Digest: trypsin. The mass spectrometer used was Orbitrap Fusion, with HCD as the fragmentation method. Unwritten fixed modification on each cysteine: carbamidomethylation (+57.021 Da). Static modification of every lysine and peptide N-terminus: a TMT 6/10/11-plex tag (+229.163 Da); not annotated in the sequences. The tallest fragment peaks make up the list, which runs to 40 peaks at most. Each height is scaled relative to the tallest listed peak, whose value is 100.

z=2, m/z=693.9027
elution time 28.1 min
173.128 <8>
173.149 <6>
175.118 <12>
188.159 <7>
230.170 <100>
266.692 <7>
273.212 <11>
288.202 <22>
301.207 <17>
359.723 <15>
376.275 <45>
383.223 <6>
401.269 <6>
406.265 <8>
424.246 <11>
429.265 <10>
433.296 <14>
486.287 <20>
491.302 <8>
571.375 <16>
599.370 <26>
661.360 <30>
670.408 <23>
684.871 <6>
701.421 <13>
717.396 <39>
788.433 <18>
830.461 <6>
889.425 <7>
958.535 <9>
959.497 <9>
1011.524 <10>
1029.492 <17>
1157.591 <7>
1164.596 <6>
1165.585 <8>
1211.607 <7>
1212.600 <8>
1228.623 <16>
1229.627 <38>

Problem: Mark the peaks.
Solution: {"y1": 376.28, "y2": 491.30, "y4": 717.40, "y5": 788.43, "y7": 958.54, "b1": 301.21, "b2": 429.27, "b3": 486.29, "b4": 599.37, "b5": 670.41, "b8": 1011.52, "a1": 273.21, "a2": 401.27, "a4": 571.38, "cleaved tag": 230.17}

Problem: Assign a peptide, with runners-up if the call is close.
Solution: AQGIAPEDK [0.99]

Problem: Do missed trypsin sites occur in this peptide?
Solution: No missed sites.

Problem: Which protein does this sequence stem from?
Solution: Peptidyl-prolyl cis-trans isomerase D (PPID, Q08752), residues 333 to 341.

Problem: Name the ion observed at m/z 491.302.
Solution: m/z 491.302 is identified as y2, representing the last 2 residues (DK), charge 1+.